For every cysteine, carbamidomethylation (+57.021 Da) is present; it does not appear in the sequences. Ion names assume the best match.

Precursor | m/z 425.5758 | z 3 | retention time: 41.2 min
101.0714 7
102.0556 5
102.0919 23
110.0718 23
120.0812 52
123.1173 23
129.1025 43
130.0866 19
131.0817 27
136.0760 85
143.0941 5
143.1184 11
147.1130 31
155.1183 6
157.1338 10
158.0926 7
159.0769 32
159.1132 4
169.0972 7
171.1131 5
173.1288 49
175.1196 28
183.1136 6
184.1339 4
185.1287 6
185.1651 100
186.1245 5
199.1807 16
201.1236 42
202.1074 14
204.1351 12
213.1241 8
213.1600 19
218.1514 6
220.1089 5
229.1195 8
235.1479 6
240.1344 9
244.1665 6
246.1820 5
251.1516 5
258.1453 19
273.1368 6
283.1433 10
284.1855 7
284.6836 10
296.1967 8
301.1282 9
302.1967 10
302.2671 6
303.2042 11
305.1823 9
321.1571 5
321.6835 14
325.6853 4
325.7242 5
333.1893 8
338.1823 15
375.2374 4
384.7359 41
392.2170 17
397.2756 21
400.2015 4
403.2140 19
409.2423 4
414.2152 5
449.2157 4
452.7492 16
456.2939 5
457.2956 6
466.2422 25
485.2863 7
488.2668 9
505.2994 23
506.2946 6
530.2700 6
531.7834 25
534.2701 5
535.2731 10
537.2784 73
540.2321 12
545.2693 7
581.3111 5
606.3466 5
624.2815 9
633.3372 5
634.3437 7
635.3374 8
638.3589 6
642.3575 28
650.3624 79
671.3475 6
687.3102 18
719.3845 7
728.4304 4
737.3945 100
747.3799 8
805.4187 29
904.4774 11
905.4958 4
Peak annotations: y1 +K at 147.11, y2 +G at 204.14, y3 +T at 305.18, y4 +S at 392.22, y5 +L at 505.30, y6 +H at 642.36, y6^2+ at 321.68, y7 +Y at 805.42, y7^2+ at 403.21, y8^2+ +V at 452.75, y9^2+ +A at 488.27, y10^2+ +S at 531.78, y11^2+ +V at 581.31, b2 +LV at 213.16, y1-18 at 129.10, y1-17 at 130.09, y2-18 at 186.12, a2 at 185.17, internal VSA-18 at 240.13, internal VSA at 258.15, internal HLS at 338.18, internal VYH at 400.20, internal YHL at 414.22, Imm-H at 110.07, Imm-Y at 136.08
First choice: LVSAVYHLSTGK
Estimated probability: 0.99
PTMs: none | Chemical formula: C58H95N15O17 | Calculated monoisotopic mass: 1273.7030 Da | Mass error: +2.0 ppm | Cleavages seen: 11 of 11 | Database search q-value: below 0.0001 | Precursor neutral mass: 1273.706 Da

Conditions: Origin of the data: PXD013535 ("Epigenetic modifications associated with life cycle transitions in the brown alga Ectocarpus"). The biological source of the sample is Ectocarpus siliculosus. Sample details: strain: Ec32; material: histones from isolated nuclei; extract: acid-extracted histones, SDS-PAGE gel band, protease digest. Enzyme used for proteolysis: trypsin. For these measurements the instrument was Q Exactive HF-X and fragmentation was done by HCD.